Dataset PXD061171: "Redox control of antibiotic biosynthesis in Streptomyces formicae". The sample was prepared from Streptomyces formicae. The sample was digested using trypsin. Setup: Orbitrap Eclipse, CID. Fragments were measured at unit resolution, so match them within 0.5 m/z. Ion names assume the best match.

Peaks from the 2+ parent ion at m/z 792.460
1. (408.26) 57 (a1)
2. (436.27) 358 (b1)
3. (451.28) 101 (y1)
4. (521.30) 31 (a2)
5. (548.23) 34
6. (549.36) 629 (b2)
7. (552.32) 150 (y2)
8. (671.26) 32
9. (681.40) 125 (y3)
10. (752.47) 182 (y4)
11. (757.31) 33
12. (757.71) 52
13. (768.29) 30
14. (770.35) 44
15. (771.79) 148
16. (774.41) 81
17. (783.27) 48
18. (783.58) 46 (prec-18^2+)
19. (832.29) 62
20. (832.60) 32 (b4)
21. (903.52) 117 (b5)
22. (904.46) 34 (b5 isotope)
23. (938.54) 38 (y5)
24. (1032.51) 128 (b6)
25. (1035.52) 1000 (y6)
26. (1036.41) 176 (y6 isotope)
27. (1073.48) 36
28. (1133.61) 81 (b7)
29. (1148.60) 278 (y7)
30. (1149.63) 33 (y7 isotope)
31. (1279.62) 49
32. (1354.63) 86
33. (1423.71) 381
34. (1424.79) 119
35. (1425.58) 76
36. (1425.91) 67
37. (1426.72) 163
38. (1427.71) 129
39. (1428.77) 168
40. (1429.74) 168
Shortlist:
#1 [TMTpro]-MLPWAETK[TMTpro]: 99%
PTMs: a TMTpro tag on the N-terminus and a TMTpro tag on K8
Explained intensity: 64%
Bond coverage: 7 of 7
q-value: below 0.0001
Protein: cAMP-binding proteins-catabolite gene activator and regulatory subunit of cAMP-dependent protein kinase (KY5_0683, A0A291Q1T7)
Organism: Streptomyces formicae